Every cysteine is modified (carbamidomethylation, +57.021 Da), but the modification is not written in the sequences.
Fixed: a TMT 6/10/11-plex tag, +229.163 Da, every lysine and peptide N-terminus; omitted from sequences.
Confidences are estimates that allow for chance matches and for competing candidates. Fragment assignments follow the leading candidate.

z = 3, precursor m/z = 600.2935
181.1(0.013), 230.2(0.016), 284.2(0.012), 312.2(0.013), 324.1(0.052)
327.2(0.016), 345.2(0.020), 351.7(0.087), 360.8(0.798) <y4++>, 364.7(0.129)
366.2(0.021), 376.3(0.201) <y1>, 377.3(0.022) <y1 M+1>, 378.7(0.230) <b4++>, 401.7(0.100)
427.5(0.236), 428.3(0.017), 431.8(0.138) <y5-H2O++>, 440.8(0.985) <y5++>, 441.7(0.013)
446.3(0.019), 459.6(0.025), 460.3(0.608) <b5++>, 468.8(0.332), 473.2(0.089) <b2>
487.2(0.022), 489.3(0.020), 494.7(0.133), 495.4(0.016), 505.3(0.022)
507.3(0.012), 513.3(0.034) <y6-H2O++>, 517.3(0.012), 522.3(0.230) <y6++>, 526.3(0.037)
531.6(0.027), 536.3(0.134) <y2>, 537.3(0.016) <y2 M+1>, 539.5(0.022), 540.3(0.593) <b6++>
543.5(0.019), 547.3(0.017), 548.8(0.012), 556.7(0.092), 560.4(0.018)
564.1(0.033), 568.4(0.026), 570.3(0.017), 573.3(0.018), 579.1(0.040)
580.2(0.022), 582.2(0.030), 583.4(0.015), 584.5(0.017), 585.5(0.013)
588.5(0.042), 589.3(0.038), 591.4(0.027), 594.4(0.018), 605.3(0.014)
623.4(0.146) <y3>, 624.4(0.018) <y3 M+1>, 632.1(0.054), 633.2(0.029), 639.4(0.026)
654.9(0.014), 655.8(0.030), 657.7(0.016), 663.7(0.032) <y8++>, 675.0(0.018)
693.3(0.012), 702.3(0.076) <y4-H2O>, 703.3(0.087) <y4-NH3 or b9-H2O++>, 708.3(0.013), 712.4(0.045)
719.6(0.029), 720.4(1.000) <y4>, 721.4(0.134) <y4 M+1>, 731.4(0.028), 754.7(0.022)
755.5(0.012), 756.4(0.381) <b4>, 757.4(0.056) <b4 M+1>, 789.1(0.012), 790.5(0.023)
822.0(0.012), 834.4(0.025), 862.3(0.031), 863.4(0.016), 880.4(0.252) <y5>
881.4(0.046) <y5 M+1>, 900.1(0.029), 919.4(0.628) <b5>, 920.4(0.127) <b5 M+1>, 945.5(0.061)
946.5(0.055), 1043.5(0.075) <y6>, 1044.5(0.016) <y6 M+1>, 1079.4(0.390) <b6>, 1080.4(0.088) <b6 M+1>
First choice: ENPWYCPSCK
Confidence: 99%
Modifications: only the fixed ones | Precursor mass error: +0.1 ppm | Intensity explained: 75% | Bonds covered: 7 of 9 | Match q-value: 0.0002 | Organism: Homo sapiens | Observed mass: 1797.859 Da | Residues the ladder does not order: E1-N2, P3-W4

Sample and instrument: The material is from Homo sapiens. Sample conditions: run type: fraction series; strain: Jurkat; material: cells; health: T-cell acute lymphoblastic leukemia cell line; time: 4 hours; tmt channels: vehicle (DMSO) x3, ALV1 1 µM, ALV2 1 µM; fraction: 1. The digestion used trypsin. Fragmentation: CID; instrument: Orbitrap Fusion Lumos. Fragment m/z values are accurate only to about 0.5.